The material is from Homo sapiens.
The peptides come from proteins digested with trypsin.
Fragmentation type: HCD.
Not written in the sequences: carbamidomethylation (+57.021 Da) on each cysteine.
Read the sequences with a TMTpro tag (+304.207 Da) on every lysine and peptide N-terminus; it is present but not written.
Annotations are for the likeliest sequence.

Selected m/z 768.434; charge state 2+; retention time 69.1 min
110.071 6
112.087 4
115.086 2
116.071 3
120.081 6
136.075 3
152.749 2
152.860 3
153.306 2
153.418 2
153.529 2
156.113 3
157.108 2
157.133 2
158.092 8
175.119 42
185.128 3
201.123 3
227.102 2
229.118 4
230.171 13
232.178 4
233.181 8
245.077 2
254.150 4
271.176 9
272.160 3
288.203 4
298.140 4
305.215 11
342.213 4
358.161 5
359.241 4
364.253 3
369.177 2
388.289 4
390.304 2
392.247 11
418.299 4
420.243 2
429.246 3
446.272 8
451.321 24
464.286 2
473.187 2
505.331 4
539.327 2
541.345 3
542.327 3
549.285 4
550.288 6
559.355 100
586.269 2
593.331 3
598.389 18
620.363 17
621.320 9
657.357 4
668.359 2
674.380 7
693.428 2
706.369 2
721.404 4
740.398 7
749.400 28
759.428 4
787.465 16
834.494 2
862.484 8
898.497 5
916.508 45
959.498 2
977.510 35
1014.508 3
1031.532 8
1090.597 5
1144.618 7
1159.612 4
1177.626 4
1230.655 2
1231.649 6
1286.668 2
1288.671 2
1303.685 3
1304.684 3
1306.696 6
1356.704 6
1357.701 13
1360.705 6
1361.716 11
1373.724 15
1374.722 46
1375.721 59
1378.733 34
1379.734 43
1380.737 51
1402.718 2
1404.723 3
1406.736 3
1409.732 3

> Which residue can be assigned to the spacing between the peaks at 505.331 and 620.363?
Peak-to-peak difference 115.032; matches aspartate (D), residue mass 115.027.

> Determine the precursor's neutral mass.
The m/z less the proton mass (1.00728), all multiplied by 2, is 1534.853 Da.

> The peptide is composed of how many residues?
Its length is 11 residues.

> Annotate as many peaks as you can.
175.119 → y1 +R
288.203 → y2 +L
359.241 → y3 +A
446.272 → y4 +S
559.355 → y5 +L
674.380 → y6 +D
787.465 → y7 +I
916.508 → y8 +E
1031.532 → y9 +D
1144.618 → y10 +L
392.247 → b1 +S
505.331 → b2 +L
620.363 → b3 +D
749.400 → b4 +E
862.484 → b5 +I
977.510 → b6 +D
1090.597 → b7 +L
1177.626 → b8 +S
157.108 → y1-H2O
158.092 → y1-NH3
271.176 → y2-NH3
342.213 → y3-NH3
429.246 → y4-NH3
541.345 → y5-H2O
542.327 → y5-NH3
657.357 → y6-NH3
898.497 → y8-H2O
1014.508 → y9-NH3
959.498 → b6-H2O
1159.612 → b8-H2O
1230.655 → b9-H2O
364.253 → a1
721.404 → a4
834.494 → a5
759.428 → precursor-H2O^2
157.133 → AL-CO internal
185.128 → AL internal
201.123 → LS internal
229.118 → LD internal
245.077 → DE internal
254.150 → LSA-H2O internal
272.160 → LSA internal
358.161 → LDE internal
473.187 → DEID internal
112.087 → R-NH3 immonium
305.215 → intact tag

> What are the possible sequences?
SLDEIDLSALR
Match confidence: 99%

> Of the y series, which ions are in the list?
y1, y2, y3, y4, y5, y6, y7, y8, y9 and y10.

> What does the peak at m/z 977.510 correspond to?
m/z 977.510 = b6; the first 6 residues (SLDEID), charge 1+.

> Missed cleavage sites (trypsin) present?
Zero.

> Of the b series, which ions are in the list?
b1, b2, b3, b4, b5, b6, b7 and b8.